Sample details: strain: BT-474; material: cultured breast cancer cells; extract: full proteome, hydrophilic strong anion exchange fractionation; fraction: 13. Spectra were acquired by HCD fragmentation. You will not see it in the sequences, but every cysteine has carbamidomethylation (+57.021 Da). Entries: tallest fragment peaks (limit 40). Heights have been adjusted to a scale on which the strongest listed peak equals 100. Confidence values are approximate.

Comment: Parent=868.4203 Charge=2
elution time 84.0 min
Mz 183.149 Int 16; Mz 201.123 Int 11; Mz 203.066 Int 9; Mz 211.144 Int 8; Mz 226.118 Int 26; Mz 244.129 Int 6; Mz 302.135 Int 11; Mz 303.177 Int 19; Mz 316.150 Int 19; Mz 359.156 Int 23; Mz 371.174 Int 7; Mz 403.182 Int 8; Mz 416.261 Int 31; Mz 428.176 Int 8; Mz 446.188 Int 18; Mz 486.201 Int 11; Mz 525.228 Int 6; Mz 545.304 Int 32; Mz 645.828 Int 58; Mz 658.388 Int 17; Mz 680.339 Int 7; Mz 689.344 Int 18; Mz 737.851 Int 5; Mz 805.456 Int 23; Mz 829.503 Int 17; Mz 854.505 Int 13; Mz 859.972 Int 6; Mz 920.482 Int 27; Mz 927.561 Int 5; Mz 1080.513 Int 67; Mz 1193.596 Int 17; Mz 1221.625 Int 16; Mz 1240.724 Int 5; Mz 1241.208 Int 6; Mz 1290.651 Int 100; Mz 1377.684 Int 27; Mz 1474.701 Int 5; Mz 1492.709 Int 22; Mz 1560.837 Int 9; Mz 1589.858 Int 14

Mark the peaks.
y2+ +QR: 303.177
y3+ +L: 416.261
y4+ +E: 545.304
y5+ +L: 658.388
y6+ +F: 805.456
y7+ +D: 920.482
y8+ +C: 1080.513
y9+ +I: 1193.596
y10+ +P: 1290.651
y10++: 645.828
y11+ +S: 1377.684
y11++: 689.344
y12+ +D: 1492.709
b2+ +[Carbamyl]-TV: 244.129
b3+ +D: 359.156
b4+ +S: 446.188
y11-H2O++: 680.339
y12-H2O+: 1474.701
y12-H2O++: 737.851
b2-H2O+: 226.118
b4-H2O+: 428.176
b5-H2O+: 525.228
int. PI-CO: 183.149
int. DS: 203.066
int. PI: 211.144
int. VDS: 302.135
int. PIC: 371.174
int. PICD: 486.201

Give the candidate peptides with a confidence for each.
1. [Carbamyl]-TVDSPICDFLELQR (99%)

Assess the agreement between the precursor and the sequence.
A theoretical m/z of 868.4196 puts the error at +0.8 ppm.

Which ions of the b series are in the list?
b2, b3 and b4.

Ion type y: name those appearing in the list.
y2, y3, y4, y5, y6, y7, y8, y9, y10, y11 and y12.